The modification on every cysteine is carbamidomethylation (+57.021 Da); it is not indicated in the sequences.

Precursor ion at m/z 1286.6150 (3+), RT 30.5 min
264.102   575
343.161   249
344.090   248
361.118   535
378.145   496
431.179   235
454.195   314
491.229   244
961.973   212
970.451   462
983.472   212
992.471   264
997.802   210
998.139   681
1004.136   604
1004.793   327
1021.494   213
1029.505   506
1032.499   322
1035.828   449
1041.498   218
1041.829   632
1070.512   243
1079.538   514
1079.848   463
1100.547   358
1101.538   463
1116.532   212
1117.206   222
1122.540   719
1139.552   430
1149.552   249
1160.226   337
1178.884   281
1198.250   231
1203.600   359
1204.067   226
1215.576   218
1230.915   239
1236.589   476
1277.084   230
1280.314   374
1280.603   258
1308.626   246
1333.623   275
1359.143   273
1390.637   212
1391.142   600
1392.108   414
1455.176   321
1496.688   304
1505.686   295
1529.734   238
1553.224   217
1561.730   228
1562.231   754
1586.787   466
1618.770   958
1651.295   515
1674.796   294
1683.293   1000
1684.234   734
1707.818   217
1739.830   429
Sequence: SIDDLEEKVAHAKEEN[+0.9840]LSMHQM[+15.9949]LDQTLLELNNM at M+2
ID confidence: fairly high, 85%
Not ruled out: something unlisted (very low, 15%)
Formula: C161H263N43O60S3
Monoisotopic mass: 3854.8013 Da
Intensity explained: 40%
Bonds covered: 16 of 32
Peak identities:
- y2, 264.102
- y3, 378.145
- y4, 491.229
- b4, 431.179
- b9, 1029.505
- b10, 1100.547
- b12, 1308.626
- b17(2+), 961.973
- b20(2+), 1139.552
- b22(2+), 1277.084
- b23(2+), 1333.623
- b24(2+), 1391.142
- b25(2+), 1455.176
- b26(2+), 1505.686
- b27(2+), 1562.231
- b28(2+), 1618.770
- b29(2+), 1683.293
- b30(2+), 1739.830
- y3-NH3, 361.118
- y13-NH3, 1561.730
- b26-H2O(2+), 1496.688
- b27-H2O(2+), 1553.224
- b29-NH3(2+), 1674.796

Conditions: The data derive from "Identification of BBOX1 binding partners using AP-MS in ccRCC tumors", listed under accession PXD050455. In terms of species, the sample is from Homo sapiens. Sample details: material: cell-derived xenograft tumor; extract: HA-agarose immunoprecipitate, tryptic digest. Proteolytic enzyme: trypsin. These are HCD spectra acquired on Q Exactive HF.